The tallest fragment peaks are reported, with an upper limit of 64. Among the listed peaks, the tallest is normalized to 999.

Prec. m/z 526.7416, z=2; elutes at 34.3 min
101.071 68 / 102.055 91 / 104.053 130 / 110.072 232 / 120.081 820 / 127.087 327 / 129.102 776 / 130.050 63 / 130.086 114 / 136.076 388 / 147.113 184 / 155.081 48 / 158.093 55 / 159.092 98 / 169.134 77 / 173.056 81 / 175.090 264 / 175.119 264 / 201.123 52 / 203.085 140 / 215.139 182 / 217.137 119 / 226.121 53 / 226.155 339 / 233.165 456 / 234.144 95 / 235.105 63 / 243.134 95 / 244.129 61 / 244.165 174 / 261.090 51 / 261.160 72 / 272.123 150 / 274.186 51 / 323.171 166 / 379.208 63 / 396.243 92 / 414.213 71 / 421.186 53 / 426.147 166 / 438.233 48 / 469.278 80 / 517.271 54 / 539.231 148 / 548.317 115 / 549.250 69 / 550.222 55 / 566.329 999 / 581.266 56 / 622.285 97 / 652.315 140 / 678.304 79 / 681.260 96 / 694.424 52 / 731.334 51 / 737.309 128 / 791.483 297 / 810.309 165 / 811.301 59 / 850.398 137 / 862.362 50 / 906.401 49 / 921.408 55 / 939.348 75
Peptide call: AMLDSMQEK (probable)
Formula: C42H73N11O16S2; Explained intensity: 21%; Bonds covered: 4 of 8; Species: Drosophila melanogaster; Neutral mass: 1051.469 Da; Stretches of unproven order: A1-M2, S5-E8
Peak labels:
101.07 imm. Q
102.06 imm. E
104.05 imm. M
129.10 y1-18
130.09 y1-17
147.11 y1
175.09 a2
203.09 b2
622.29 y5
737.31 y6
850.40 y7

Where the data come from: This sample is of Drosophila melanogaster origin. Proteins were cut into peptides with trypsin. Precursors were fragmented using HCD; instrument: Q Exactive.